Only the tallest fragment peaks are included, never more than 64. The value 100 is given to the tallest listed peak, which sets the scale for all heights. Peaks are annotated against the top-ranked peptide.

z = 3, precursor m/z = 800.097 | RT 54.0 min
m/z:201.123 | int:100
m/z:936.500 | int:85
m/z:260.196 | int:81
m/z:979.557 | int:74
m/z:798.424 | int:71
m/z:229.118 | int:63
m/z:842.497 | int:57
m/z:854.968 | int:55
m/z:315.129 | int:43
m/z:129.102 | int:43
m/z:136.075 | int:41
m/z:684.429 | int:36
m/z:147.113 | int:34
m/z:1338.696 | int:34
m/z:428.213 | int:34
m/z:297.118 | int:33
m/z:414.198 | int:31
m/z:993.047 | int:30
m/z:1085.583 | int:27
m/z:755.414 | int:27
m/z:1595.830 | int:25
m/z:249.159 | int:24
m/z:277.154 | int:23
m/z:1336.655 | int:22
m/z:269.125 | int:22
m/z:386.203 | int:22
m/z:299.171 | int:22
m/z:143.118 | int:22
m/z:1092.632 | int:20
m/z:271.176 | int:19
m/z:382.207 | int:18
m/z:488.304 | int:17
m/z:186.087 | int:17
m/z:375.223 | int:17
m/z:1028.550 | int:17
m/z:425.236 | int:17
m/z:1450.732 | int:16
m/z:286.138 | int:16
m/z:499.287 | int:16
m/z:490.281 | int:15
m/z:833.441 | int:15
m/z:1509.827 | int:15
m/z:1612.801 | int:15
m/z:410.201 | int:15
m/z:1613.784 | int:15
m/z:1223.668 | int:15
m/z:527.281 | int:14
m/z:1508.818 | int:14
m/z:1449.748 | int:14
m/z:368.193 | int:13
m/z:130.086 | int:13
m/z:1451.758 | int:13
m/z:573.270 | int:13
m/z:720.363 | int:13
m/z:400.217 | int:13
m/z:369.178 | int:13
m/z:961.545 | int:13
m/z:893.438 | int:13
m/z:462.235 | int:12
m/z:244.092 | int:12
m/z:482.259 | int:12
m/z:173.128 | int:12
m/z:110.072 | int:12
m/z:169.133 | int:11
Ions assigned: 147.113 y1+ | 260.196 y2+ | 375.223 y3+ | 488.304 y4+ | 684.429 y6+ | 842.497 y8+ | 979.557 y9+ | 490.281 y9++ | 1092.632 y10+ | 1223.668 y11+ | 1338.696 y12+ | 1508.818 y14+ | 1595.830 y15+ | 798.424 y15++ | 854.968 y16++ | 936.500 y17++ | 993.047 y18++ | 1028.550 y19++ | 1085.583 y21++ | 229.118 b2+ | 286.138 b3+ | 414.198 b5+ | 527.281 b6+ | 1613.784 b16+ | 129.102 y1-H2O+ | 130.086 y1-NH3+ | 961.545 y9-H2O+ | 201.123 a2+ | 386.203 a5+ | 499.287 a6+ | 186.087 GGA internal | 244.092 EGG internal | 249.159 IY-CO internal | 277.154 IY internal | 299.171 GGAI internal | 315.129 EGGA internal | 425.236 PVLD internal | 110.072 imm H | 136.075 imm Y | 1509.827 y14+ iso1
Proposed peptides:
- VEGGAIYLSGIDMIHGTPVLDIK, probability 99%
PTMs: none | Intensity explained: 76% | From protein: tRNA (adenine(37)-N6)-methyltransferase (TRMO, Q9BU70) | Residues: 135-157 | Order not shown by the fragments: V1-E2, G10-I11, P18-V19

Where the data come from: Sampled organism(s): Homo sapiens. Digestion: trypsin. These are HCD spectra.